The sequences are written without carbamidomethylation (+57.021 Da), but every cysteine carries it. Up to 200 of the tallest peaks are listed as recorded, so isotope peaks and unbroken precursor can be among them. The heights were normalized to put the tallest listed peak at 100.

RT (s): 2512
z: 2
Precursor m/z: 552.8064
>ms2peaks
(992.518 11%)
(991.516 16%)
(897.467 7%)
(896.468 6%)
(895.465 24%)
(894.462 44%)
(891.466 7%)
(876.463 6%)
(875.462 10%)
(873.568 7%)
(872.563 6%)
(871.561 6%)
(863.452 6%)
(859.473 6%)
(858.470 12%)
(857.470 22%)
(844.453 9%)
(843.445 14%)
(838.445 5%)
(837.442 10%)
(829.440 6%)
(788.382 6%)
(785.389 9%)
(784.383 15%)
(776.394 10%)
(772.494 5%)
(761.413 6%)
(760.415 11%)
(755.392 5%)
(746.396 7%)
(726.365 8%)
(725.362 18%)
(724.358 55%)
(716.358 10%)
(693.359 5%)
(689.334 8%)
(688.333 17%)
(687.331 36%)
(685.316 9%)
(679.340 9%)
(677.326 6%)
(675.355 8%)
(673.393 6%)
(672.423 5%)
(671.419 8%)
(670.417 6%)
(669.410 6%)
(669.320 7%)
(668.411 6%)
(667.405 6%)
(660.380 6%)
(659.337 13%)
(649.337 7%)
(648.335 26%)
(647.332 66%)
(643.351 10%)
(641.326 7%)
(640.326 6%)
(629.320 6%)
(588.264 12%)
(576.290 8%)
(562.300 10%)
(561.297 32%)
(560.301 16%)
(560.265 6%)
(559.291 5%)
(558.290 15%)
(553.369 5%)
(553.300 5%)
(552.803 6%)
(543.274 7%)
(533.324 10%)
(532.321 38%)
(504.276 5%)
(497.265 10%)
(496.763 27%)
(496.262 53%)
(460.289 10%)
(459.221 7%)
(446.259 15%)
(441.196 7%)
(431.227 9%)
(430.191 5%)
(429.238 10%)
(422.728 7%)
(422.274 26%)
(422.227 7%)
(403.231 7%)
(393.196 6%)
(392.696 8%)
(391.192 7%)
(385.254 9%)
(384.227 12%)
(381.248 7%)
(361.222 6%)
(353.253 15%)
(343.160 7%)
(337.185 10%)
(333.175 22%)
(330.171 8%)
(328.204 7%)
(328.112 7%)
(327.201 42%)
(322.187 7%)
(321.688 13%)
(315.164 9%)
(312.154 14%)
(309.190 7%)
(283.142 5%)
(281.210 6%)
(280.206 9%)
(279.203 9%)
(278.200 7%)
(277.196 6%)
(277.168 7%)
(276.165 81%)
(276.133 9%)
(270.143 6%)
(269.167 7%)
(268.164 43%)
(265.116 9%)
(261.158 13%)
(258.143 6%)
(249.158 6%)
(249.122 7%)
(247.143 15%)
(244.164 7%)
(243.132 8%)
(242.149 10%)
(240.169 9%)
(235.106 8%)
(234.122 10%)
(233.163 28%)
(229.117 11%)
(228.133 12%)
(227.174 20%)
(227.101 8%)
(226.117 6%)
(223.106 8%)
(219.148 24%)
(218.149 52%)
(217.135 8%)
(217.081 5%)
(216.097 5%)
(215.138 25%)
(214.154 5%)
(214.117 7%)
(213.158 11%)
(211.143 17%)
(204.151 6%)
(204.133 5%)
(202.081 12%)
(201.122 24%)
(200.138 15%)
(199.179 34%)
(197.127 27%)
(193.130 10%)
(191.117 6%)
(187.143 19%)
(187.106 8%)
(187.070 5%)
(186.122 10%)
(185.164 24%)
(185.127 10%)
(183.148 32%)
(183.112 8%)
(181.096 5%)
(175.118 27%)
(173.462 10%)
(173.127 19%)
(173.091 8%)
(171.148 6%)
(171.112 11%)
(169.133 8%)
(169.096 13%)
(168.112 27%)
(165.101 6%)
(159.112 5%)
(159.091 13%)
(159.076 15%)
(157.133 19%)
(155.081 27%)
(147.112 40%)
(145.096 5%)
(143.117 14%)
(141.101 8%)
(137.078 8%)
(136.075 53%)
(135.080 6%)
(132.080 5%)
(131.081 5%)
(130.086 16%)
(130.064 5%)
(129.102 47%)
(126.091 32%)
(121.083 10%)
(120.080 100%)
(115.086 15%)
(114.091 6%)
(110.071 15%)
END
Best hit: IPGIYGIDTR
Assignment confidence: confident, 99%
Close rivals: none
Modifications: none; Molecular formula: C50H81N13O15; Calculated monoisotopic mass: 1103.5975 Da; Mass error: +0.7 ppm; Explained intensity: 25%; Backbone bonds with an ion: 9 of 9
Peak identities:
- imm. Y, 136.08
- imm. Y iso1, 137.08
- y1, 175.12
- a2, 183.15
- b2-H2O, 193.13
- b2, 211.14
- a3, 240.17
- b3, 268.16
- b3 iso1, 269.17
- y2, 276.17
- y2 iso1, 277.17
- a4, 353.25
- b4, 381.25
- y3, 391.19
- int. PGIY, 431.23
- y9^2, 496.26
- y9^2 iso1, 496.76
- y9^2 iso2, 497.27
- y4, 504.28
- parent^2, 552.80
- parent^2 iso1, 553.30
- y5, 561.30
- y5 iso1, 562.30
- y6, 724.36
- y6 iso1, 725.36
- y6 iso2, 726.37
- b8, 829.44
- y7, 837.44
- y7 iso1, 838.45
- y8, 894.46
- y8 iso1, 895.47
- y8 iso2, 896.47
- y9, 991.52
- y9 iso1, 992.52

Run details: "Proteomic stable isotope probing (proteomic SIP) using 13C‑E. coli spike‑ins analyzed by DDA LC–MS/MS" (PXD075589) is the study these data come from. Recorded for this sample: organism: mouse gut microbiome with Escherichia coli spike-in; material: feces peptides spiked with E. coli peptides; treatment: 13C-labeled E. coli peptide spike-in; dose: 50 atom% 13C. Proteins were proteolysed with trypsin. Acquired on Orbitrap Fusion with HCD.